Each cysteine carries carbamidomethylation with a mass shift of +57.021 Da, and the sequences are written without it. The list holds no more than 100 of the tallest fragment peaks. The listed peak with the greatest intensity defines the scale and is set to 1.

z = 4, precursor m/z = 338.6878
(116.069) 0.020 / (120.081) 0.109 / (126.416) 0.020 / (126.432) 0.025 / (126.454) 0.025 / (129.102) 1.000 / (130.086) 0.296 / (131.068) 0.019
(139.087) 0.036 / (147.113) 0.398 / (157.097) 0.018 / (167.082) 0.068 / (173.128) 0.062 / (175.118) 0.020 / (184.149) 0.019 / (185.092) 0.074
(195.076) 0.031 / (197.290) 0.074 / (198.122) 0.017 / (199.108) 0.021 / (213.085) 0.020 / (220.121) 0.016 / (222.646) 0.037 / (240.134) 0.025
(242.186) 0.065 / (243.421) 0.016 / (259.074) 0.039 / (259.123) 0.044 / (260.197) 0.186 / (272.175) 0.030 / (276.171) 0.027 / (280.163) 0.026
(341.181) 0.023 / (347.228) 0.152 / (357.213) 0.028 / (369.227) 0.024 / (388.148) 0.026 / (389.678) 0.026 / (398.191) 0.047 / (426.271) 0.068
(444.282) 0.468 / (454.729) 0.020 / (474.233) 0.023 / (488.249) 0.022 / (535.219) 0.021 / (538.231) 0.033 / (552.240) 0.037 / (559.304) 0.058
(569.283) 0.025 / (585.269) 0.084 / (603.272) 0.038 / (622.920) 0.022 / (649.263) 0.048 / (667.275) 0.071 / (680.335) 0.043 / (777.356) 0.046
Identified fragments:
147.113	y1+ +K
260.197	y2+ +L
347.228	y3+ +S
444.282	y4+ +P
222.646	y4++
559.304	y5+ +D
242.186	b2+ +LK
454.729	b7++
129.102	y1-H2O+
130.086	y1-NH3+
426.271	y4-H2O+
157.097	int(PS-CO)
167.082	int(PS-H2O)
185.092	int(PS)
213.085	int(DP)
276.171	int(FK)
341.181	int(KDP)
488.249	int(FKDP)
538.231	int(M[+15.9949]FKD)
120.081	imm F
Ranking:
* LKEM[+15.9949]FKDPSLK - 99%
Chemical formula: C61H102N14O18S
Error: +0.3 ppm
Share of listed intensity explained: 72%
Taxon: Sordaria macrospora
Observed mass: 1350.722 Da

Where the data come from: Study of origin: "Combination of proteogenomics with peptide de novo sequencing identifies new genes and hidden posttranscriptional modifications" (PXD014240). organism=Sordaria macrospora. Enzymatic digestion was performed using trypsin.